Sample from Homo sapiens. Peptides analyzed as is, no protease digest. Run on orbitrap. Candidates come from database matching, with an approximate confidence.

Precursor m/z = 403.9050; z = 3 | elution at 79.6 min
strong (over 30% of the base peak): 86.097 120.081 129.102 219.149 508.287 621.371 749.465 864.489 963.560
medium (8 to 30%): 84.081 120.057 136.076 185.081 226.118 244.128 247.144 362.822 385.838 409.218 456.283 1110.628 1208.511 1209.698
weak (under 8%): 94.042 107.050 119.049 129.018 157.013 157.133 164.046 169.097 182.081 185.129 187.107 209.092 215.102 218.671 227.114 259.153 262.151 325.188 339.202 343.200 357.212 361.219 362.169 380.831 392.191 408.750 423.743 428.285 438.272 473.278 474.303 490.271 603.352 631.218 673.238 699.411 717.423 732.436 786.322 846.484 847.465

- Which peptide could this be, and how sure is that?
  VFVDKLVSRF
How sure: very strong

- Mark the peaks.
  imm. K-NH3 = 84.08 | imm. L/I = 86.10 | imm. F = 120.08 | internal-VS-H2O = 169.10 | internal-VS = 187.11 | internal-VD = 215.10 | a2+ = 219.15 | internal-DK = 244.13 | b2+ = 247.14 | b6-NH3++ = 343.20 | internal-DKL = 357.21 | internal-FVD = 362.17 | y3-NH3+ = 392.19 | y3+ = 409.22 | y7-H2O++ = 423.74 | internal-KLVS = 428.29 | internal-VDKL = 456.28 | y8-H2O++ = 473.28 | y4-H2O+ = 490.27 | y4+ = 508.29 | y5+ = 621.37 | y6-NH3+ = 732.44 | y6+ = 749.47 | y7-H2O+ = 846.48 | y7-NH3+ = 847.47 | y7+ = 864.49 | y8+ = 963.56 | y9+ = 1110.63 | precursor+ = 1209.70

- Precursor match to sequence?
  m/z calculated: 403.9045. Resulting error: +1.2 ppm.